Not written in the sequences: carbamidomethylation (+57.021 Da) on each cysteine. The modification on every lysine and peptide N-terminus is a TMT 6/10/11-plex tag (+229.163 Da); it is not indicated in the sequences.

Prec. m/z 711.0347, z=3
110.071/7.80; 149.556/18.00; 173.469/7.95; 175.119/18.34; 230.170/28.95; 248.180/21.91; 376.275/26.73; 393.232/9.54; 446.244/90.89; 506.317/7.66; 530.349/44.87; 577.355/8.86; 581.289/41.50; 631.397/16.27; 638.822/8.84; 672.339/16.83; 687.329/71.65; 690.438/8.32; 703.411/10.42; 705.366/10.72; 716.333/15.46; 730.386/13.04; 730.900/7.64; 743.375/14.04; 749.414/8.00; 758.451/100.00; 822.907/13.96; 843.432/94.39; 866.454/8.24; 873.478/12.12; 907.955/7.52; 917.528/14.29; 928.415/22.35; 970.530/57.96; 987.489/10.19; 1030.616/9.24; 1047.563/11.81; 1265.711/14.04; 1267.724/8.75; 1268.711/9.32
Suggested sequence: TDPEAFRDPN(deam)SLAIGAAR - firm
Modifications: deamidation on N10; Molecular formula: C89[13C]4H148N25[15N]O31; Theoretical neutral mass: 2130.0908 Da; Precursor mass error: -4.0 ppm; Matched intensity: 65%; Bonds covered: 9 of 17; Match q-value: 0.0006; Protein: UV excision repair protein RAD23 (CTHT_0025730, G0S673); Protein's organism: Chaetomium thermophilum; Stretches of unproven order: T1-D2, P3-E4, F6-D8, S11-A13, I14-G15
Assignments:
110.071/7.80 (?); 149.556/18.00 (?); 173.469/7.95 (?); 175.119/18.34 (y1); 230.170/28.95 (intact tag); 248.180/21.91 (?); 376.275/26.73 (?); 393.232/9.54 (?); 446.244/90.89 (b2); 506.317/7.66 (?); 530.349/44.87 (?); 577.355/8.86 (?); 581.289/41.50 (b8^2); 631.397/16.27 (?); 638.822/8.84 (?); 672.339/16.83 (b4); 687.329/71.65 (b10^2); 690.438/8.32 (?); 703.411/10.42 (?); 705.366/10.72 (parent-17^3); 716.333/15.46 (internal-PEAFRD); 730.386/13.04 (y14^2); 730.900/7.64 (?); 743.375/14.04 (b5); 749.414/8.00 (?); 758.451/100.00 (y8); 822.907/13.96 (b13^2); 843.432/94.39 (y16^2); 866.454/8.24 (?); 873.478/12.12 (y9); 907.955/7.52 (b15^2); 917.528/14.29 (?); 928.415/22.35 (?); 970.530/57.96 (y10); 987.489/10.19 (?); 1030.616/9.24 (?); 1047.563/11.81 (?); 1265.711/14.04 (?); 1267.724/8.75 (?); 1268.711/9.32 (?)

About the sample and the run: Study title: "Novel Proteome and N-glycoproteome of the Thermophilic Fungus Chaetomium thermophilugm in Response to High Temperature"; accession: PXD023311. Sample origin: Thermochaetoides thermophila. The sample: strain: CGMCC 3.17990; material: mycelium; medium: CCM medium; time: 3 days growth; temperature: 30, 50 and 55 °C mixed in one TMT set; fraction: 9. Cleaved with trypsin. MS2 spectra: HCD, acquired on Q Exactive Plus.